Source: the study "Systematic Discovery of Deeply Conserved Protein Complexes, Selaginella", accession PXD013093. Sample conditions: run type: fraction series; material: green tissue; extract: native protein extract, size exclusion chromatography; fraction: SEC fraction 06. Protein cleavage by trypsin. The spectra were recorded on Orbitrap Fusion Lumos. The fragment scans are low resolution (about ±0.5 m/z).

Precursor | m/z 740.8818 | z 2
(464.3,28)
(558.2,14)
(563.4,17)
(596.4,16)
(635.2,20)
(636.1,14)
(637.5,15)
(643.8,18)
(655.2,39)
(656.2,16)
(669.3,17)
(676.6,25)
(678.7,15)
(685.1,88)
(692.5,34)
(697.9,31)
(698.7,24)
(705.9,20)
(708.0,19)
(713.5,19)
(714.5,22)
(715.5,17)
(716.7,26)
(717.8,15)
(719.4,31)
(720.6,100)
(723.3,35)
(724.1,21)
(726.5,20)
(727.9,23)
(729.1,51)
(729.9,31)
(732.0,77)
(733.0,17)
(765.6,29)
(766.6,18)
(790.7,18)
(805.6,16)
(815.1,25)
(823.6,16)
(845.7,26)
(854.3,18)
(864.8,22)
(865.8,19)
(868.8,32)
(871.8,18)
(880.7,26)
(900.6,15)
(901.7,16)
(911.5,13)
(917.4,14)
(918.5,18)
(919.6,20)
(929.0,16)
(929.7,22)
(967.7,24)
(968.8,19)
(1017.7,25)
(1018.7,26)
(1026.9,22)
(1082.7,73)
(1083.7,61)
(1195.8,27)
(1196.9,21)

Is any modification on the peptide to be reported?
No modifications to list.

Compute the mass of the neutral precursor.
Taking the proton mass 1.00728 off the m/z and then multiplying by 2 gives 1479.749 Da.

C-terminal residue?
K (lysine).

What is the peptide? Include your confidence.
TALIDSGFLVDDSK
Assignment confidence: very strong
Could also be: -

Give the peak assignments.
prec-H2O++ = 732.0, y10 = 1082.7, y10 iso1 = 1083.7, y12++ = 655.2, y4 = 464.3, y11 = 1195.8, y8 = 880.7, y6 = 676.6, y9 = 967.7, y11 iso1 = 1196.9, y9 iso1 = 968.8, y5 = 563.4, y7 = 823.6, b8 = 805.6, b9-H2O = 900.6

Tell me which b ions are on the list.
b8.

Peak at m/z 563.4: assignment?
The peak at m/z 563.4 comes from y5, that is, the last 5 residues (VDDSK), charge 1+.

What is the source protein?
Endoplasmin homolog (SHD-2, D8SDE0), residues 765 to 778 (not unique: other genes encoding it, 1).